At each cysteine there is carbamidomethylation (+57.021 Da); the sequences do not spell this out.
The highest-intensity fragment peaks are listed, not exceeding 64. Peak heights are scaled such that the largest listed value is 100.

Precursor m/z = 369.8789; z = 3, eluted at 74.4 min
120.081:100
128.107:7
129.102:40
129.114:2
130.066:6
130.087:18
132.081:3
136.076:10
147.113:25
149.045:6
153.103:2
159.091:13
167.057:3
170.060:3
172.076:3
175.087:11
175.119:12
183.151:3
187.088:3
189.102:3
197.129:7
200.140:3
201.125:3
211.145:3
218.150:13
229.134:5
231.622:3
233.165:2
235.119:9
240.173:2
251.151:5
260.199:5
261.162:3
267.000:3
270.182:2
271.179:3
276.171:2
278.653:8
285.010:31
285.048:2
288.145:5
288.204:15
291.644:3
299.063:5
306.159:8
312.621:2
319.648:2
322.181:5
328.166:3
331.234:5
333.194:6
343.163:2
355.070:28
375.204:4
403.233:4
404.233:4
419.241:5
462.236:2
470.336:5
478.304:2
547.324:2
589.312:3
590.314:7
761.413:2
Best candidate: FKADVS[-18.0106]FLAK (probable)
Modified residues: dehydration on S6
Elemental formula: C54H82N12O13
Monoisotopic mass: 1106.6124 Da
Precursor error: +2.2 ppm
Intensity explained: 42%
Bond coverage: 7 of 9
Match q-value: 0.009
Observed mass: 1106.615 Da
Identified fragments:
m/z 147.113: y1
m/z 218.150: y2
m/z 331.234: y3
m/z 478.304: y4
m/z 547.324: y5
m/z 276.171: b2
m/z 462.236: b4
m/z 231.622: b4^2
m/z 129.102: y1-H2O
m/z 130.087: y1-NH3
m/z 200.140: y2-H2O
m/z 201.125: y2-NH3
m/z 120.081: immonium F

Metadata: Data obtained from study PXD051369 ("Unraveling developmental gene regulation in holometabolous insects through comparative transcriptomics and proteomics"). The sample under study is from Bombyx mori. Digestion was done with trypsin. Spectra were recorded on Orbitrap Exploris 480 using HCD fragmentation.